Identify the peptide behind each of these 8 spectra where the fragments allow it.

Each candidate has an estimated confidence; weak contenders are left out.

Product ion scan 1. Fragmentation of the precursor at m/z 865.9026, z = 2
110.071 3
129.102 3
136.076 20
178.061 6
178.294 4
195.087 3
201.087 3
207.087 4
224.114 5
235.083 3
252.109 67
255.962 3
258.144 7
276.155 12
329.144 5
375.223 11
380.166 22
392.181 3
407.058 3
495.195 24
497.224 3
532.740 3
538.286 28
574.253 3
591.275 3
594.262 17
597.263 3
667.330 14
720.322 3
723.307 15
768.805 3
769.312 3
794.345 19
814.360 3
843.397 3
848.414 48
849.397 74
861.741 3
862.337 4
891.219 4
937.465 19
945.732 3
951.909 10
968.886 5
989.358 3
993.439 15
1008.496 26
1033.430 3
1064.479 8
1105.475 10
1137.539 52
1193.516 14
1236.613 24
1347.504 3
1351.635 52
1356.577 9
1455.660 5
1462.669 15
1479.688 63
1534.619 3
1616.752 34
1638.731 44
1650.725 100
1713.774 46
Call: GH[+57.0215]QDVEAAQAEYVEK
Assignment confidence: moderate, 80%
Competing matches: [+57.0215]-GHQDVEAAQAEYVEK, very low, 5%
Source protein: Propionyl-CoA carboxylase beta chain, mitochondrial (Pccb, Q99MN9); Location: 477-491
Fragment ions, assuming the first: y7-NH3 = 849.397; b2 = 252.109; y13 = 1479.688; y12 = 1351.635; y10 = 1137.539; y7-H2O = 848.414; y4 = 538.286; y9 = 1008.496; b4 = 495.195; y11 = 1236.613; b3 = 380.166; Y immonium = 136.076; b7 = 794.345; y8 = 937.465; b5 = 594.262; y13-NH3 = 1462.669; b6 = 723.307; b9 = 993.439; b11 = 1193.516; y5 = 667.330; y2 = 276.155; y3 = 375.223; b12 = 1356.577; b10 = 1064.479; y2-H2O = 258.144; b13 = 1455.660; a2 = 224.114; int(QAE) = 329.144; b10^2+ = 532.740; y1-H2O = 129.102; int(EA) = 201.087; b11^2+ = 597.263; int(EYV) = 392.181; b9^2+ = 497.224; H immonium = 110.071

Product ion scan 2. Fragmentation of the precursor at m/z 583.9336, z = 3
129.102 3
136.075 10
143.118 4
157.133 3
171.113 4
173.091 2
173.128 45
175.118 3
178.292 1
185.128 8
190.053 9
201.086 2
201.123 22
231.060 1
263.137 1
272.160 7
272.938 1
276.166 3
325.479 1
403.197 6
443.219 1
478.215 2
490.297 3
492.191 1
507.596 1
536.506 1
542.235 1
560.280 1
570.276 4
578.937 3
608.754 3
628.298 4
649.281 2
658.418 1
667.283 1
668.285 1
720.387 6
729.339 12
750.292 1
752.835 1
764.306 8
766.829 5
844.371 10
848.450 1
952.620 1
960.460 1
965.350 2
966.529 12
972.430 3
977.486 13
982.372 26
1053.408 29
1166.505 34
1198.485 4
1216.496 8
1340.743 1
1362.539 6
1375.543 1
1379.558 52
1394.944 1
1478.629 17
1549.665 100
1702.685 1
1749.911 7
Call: TVAVYS[+27.9949]EQDTGQMHR
Assignment confidence: high, 90%
Molecular formula: C72H112N22O27S
Fragment ions: y13 = 1549.665; y11 = 1379.558; a2 = 173.128; b2 = 201.123; y12 = 1478.629; y6 = 729.339; y7 = 844.371; Y immonium = 136.075; y10 = 1216.496; b3 = 272.160; y11-NH3 = 1362.539; y13-NH3^2+ = 766.829; int(VA) = 171.113; int(VA-CO) = 143.118; y5 = 628.298; y10-H2O = 1198.485; y8 = 972.430; y10^2+ = 608.754; y1 = 175.118; int(VY) = 263.137; y9-H2O^2+ = 542.235; y3 = 443.219

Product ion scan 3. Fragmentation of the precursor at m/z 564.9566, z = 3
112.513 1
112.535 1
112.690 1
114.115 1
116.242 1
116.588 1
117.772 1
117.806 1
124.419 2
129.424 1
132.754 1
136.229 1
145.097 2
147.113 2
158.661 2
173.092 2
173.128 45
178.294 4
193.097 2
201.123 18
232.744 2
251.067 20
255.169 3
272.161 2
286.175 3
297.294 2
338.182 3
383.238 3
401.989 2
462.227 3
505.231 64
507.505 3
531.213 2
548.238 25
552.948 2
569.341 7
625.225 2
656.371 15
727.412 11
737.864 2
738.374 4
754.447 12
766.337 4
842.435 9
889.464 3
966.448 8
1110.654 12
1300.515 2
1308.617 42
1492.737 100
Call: TVAIHS[+27.9949]DVDASSVHVK
Assignment confidence: high, 85%
Molecular formula: C72H117N21O26; Source protein: Propionyl-CoA carboxylase alpha chain, mitochondrial (Pcca, Q91ZA3); Location: 85-100
Fragment ions: y14 = 1492.737; a2 = 173.128; y12 = 1308.617; b2 = 201.123; y6 = 656.371; y7 = 727.412; y8 = 842.435; b9 = 966.448; y5 = 569.341; y3 = 383.238; y14-H2O^2+ = 737.864; y1 = 147.113; b3 = 272.161

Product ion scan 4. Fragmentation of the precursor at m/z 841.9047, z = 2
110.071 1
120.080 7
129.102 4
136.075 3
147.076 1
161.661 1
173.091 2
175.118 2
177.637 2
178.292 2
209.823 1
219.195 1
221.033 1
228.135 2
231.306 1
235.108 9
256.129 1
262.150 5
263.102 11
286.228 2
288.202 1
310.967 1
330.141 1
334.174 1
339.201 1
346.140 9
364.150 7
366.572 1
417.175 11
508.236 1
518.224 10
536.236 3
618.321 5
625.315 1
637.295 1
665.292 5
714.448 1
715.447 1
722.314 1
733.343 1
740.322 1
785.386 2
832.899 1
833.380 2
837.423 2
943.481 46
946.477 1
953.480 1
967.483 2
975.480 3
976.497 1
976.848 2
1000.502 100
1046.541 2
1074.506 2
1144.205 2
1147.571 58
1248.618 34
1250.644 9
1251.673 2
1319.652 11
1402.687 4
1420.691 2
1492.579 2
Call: DFTATFGPLDS[+27.9949]LNTR
Assignment confidence: low, 45%
Competing matches: DFTATFGPLDSLNT[+27.9949]R, low, 40%
Fragment ions, assuming the first: y9 = 1000.502; y10 = 1147.571; y8 = 943.481; y11 = 1248.618; b4-H2O = 417.175; y12 = 1319.652; b2 = 263.102; b5-H2O = 518.224; b3-H2O = 346.140; a2 = 235.108; b3 = 364.150; F immonium = 120.080; y5 = 618.321; b6-H2O = 665.292; y13-H2O = 1402.687; b5 = 536.236; int(LN) = 228.135; y1 = 175.118; int(TA) = 173.091; y13 = 1420.691; precursor-H2O^2+ = 832.899; b7 = 740.322; a5 = 508.236; y6 = 733.343; b7-H2O = 722.314

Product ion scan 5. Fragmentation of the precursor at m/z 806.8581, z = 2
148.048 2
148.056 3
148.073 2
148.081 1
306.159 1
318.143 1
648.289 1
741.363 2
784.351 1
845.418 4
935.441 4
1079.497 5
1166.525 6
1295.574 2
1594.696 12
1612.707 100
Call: GPYESGSGHS[+27.9949]SGLGHR
Assignment confidence: very low, 20%
Competing matches: GPYESGSGHSS[+27.9949]GLGHR, very low, 20%
Fragment ions, assuming the first: precursor = 1612.707; y12 = 1166.525; y11 = 1079.497; y9 = 935.441; y7 = 741.363; y13 = 1295.574; b3 = 318.143; y13^2+ = 648.289

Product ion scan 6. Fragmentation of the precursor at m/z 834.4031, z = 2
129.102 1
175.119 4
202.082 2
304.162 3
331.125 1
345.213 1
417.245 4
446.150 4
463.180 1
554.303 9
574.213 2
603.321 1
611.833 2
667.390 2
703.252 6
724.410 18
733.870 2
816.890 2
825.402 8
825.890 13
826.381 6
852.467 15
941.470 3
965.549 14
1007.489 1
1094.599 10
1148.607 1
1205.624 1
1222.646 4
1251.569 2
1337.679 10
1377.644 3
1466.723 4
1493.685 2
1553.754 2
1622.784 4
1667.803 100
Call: [+57.0215]-GSEDQELQGLHLER
Assignment confidence: high, 85%
Molecular formula: C68H110N22O27; Source protein: Unconventional myosin-Ig (Myo1g, Q5SUA5); Location: 216-229
Fragment ions: precursor = 1667.803; y6 = 724.410; y7 = 852.467; y8 = 965.549; precursor-NH3^2+ = 825.890; y9 = 1094.599; y11 = 1337.679; y4 = 554.303; precursor-H2O^2+ = 825.402; b6 = 703.252; y3 = 417.245; y1 = 175.119; y10 = 1222.646; y12 = 1466.723; b4 = 446.150; y2 = 304.162; y13 = 1553.754; y10^2+ = 611.833; b11 = 1251.569; b13 = 1493.685; y5 = 667.390; b5 = 574.213; y12^2+ = 733.870; b2 = 202.082; b3 = 331.125; y10-NH3^2+ = 603.321; y10-NH3 = 1205.624

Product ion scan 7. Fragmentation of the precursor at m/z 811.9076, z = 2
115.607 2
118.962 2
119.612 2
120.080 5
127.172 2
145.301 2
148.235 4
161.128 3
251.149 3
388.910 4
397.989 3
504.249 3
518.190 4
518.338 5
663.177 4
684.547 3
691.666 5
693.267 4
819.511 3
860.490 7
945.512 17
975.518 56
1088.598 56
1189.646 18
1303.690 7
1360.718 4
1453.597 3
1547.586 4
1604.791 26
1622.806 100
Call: no reliable match

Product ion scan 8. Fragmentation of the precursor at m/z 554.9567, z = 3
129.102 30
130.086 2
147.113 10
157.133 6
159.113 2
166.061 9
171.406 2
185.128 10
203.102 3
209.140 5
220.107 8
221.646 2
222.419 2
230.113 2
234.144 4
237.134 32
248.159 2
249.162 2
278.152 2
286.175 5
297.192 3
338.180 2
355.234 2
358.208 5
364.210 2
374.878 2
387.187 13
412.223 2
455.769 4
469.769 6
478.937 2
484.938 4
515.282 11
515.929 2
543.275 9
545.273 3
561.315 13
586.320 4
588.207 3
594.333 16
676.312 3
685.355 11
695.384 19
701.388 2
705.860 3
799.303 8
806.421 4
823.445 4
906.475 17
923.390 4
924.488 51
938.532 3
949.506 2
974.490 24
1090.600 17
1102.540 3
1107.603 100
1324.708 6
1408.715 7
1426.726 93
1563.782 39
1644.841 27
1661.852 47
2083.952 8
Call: VHGPGIQS[+27.9949]GTTNKPNK
Assignment confidence: low, 45%
Competing matches: VHGPGIQSGT[+27.9949]TNKPNK, low, 40%
Source protein: Filamin-A (Flna, Q8BTM8); Location: 1360-1375
Fragment ions, assuming the first: y14 = 1426.726; y15 = 1563.782; b2 = 237.134; y1-H2O = 129.102; y9 = 974.490; b6 = 561.315; y13^2+ = 685.355; y1 = 147.113; y14-H2O = 1408.715; y3 = 358.208; a2 = 209.140; y10 = 1102.540; y6 = 701.388; y1-NH3 = 130.086

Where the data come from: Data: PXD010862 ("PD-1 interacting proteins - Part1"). Biological source: Mus musculus. Digest: trypsin. Acquisition was done on Orbitrap Fusion Lumos. Fragment m/z values are singly charged equivalents where a charge could be assigned, and as recorded otherwise.